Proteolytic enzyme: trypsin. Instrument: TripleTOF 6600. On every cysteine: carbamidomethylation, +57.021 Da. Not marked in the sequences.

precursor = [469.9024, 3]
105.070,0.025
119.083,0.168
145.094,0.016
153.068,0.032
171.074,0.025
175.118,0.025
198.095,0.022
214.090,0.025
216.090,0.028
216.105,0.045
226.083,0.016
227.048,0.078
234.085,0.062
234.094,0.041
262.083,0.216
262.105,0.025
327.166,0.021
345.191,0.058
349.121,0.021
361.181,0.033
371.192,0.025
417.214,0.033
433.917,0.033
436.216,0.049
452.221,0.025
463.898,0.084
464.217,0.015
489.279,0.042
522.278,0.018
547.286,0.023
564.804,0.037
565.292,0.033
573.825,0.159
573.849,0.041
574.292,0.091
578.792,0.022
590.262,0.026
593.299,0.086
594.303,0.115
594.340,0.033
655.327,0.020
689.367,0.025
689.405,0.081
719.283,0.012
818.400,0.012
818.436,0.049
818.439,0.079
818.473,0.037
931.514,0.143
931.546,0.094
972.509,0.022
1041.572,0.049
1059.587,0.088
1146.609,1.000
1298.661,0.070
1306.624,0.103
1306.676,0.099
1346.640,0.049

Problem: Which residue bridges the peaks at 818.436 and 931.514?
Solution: The residue mass of leucine or isoleucine (L/I) is 113.084, which matches the gap of 113.078.

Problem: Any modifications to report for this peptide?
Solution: The answer is no.

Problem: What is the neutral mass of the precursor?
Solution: A neutral mass of 1406.685 Da follows from (m/z − 1.00728) × 3.

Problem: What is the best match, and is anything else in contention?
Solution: TCSQIESLKADR
Conf.: confident, 99%
Not ruled out: nothing close

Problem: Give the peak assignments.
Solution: 175.118 (y1), 234.094 (a2), 262.083 (b2), 345.191 (y6++), 349.121 (b3), 361.181 (y3), 371.192 (int(QIE)), 436.216 (y11+++), 463.898 (precursor-H2O+++), 464.217 (precursor-NH3+++), 489.279 (y4), 564.804 (y10-H2O++), 565.292 (y10-NH3++), 573.825 (y10++), 590.262 (b5), 689.405 (y6), 719.283 (b6), 818.436 (y7), 931.514 (y8), 1041.572 (y9-H2O), 1059.587 (y9), 1146.609 (y10), 1306.624 (y11)